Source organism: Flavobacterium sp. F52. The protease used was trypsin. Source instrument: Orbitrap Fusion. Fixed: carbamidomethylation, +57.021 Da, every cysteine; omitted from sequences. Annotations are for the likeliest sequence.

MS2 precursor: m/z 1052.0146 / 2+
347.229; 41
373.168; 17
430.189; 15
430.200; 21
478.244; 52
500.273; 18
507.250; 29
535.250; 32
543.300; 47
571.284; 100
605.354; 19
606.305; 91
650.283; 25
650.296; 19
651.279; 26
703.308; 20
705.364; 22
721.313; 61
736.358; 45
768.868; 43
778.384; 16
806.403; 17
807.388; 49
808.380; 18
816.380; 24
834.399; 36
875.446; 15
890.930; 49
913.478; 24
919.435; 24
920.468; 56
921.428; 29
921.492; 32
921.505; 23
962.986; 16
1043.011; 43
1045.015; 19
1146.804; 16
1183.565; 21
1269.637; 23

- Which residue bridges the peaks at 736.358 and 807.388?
  The match is alanine (A): gap 71.030, residue mass 71.037.

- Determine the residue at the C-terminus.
  It is lysine (K).

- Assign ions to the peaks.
  347.229: y3 +ISK
736.358: y6 +MEE
807.388: y7 +A
920.468: y8 +I
1269.637: y11 +SYV
913.478: y17 2+
535.250: b6
650.283: b7 +D
721.313: b8 +A
834.399: b9 +I
921.428: b10 +S
1183.565: b12 +YV
703.308: b8-H2O
816.380: b9-H2O
806.403: a9
1043.011: parent-H2O 2+

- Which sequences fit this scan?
  YGGSGLDAISYVIAMEEISK 0.99

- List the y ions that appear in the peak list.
  y3, y6, y7, y8, y11 and y17.

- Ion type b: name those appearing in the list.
  b6, b7, b8, b9, b10 and b12.

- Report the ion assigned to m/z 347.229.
  m/z 347.229 = y3; the last 3 residues (ISK), charge 1+.